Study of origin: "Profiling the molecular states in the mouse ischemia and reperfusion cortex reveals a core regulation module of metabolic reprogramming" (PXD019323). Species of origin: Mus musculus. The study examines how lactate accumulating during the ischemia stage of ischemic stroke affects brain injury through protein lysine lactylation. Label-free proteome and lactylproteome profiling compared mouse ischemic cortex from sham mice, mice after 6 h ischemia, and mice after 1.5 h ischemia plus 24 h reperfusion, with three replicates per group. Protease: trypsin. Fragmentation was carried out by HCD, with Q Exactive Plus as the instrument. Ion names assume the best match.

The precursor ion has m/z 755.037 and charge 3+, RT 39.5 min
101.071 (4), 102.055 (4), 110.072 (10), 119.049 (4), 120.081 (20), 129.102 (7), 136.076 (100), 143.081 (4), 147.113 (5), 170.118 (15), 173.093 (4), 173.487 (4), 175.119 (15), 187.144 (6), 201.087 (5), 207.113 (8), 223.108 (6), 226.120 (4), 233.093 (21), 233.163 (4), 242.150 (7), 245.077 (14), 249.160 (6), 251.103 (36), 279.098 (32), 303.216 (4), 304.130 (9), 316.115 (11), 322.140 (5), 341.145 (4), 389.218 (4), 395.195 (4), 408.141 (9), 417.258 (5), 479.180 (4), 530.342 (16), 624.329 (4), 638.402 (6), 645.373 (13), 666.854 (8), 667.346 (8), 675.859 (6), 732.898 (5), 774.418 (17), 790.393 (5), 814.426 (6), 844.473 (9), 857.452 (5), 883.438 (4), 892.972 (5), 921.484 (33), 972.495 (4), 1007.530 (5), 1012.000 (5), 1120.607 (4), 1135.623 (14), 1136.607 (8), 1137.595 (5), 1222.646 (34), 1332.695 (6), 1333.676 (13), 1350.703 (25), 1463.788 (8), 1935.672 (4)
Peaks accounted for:
  175.12 y1+
  303.22 y2+
  417.26 y3+
  530.34 y4+
  645.37 y5+
  774.42 y6+
  921.48 y7+
  1135.62 y8+
  1222.65 y9+
  1350.70 y10+
  675.86 y10++
  1463.79 y11+
  857.45 y13++
  892.97 y14++
  279.10 b2+
  408.14 b3+
  479.18 b4+
  1332.70 y10-H2O+
  1333.68 y10-NH3+
  666.85 y10-H2O++
  667.35 y10-NH3++
  251.10 a2+
  143.08 int(AA)
  173.09 int(EA-CO)
  201.09 int(EA)
  242.15 int(IQ)
  245.08 int(DE)
  304.13 int(ASY-H2O)
  316.12 int(DEA)
  322.14 int(ASY)
  101.07 Q immonium
  102.06 E immonium
  120.08 F immonium
  136.08 Y immonium
Best hit: YDEAASYIQSK[+86.0368]FEDLNKR 0.90
Elemental formula: C100H151N25O35
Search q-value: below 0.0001
From protein: Guanine nucleotide-binding protein G(i) subunit alpha-2 (Gnai2, P08752)
Position in protein: 297-314
Protein's organism: Mus musculus
Observed mass: 2262.089 Da